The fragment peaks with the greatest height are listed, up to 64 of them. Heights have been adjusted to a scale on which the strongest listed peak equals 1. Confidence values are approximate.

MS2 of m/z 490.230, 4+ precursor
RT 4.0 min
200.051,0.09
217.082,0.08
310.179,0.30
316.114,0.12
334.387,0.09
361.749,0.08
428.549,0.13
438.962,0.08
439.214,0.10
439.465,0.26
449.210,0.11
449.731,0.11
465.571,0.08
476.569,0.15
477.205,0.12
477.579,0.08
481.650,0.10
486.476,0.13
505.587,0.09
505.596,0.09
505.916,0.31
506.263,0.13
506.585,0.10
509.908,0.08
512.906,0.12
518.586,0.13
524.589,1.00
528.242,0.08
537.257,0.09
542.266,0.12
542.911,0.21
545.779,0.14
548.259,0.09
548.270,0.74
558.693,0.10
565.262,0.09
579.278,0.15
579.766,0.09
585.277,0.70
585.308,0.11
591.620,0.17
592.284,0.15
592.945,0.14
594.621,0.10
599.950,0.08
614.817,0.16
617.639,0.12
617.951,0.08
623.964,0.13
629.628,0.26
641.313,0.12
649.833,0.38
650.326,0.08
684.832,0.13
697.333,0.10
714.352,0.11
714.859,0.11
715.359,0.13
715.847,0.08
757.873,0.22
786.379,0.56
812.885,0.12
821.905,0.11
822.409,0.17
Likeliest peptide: ADEAGSEAHREGETRNTK (90%)
Modifications: none
Monoisotopic mass: 1956.8886 Da
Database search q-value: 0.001
Neutral mass: 1956.891 Da
Stretches of unproven order: D2-E3, A8-H9, R10-E13, T14-K18
Ion assignments: 310.18 y5^2, 545.78 y9^2, 649.83 y11^2, 714.35 y12^2, 476.57 y12^3, 757.87 y13^2, 505.59 y13^3, 786.38 y14^2, 524.59 y14^3, 821.91 y15^2, 548.27 y15^3, 629.63 y17^3, 316.11 b3, 641.31 y11-17^2, 812.89 y15-18^2, 217.08 SE internal, 714.86 y12^2 M+1, 715.36 y12^2 M+2, 822.41 y15^2 M+1

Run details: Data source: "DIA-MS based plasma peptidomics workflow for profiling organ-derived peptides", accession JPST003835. The biological material was derived from Mus musculus. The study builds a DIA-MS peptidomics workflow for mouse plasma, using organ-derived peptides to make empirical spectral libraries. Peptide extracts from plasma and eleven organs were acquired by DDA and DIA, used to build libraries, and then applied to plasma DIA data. Sample details: material: plasma; extract: endogenous peptide extract. A protease was not used on the sample before the peptides were measured. Spectra were acquired on timsTOF HT.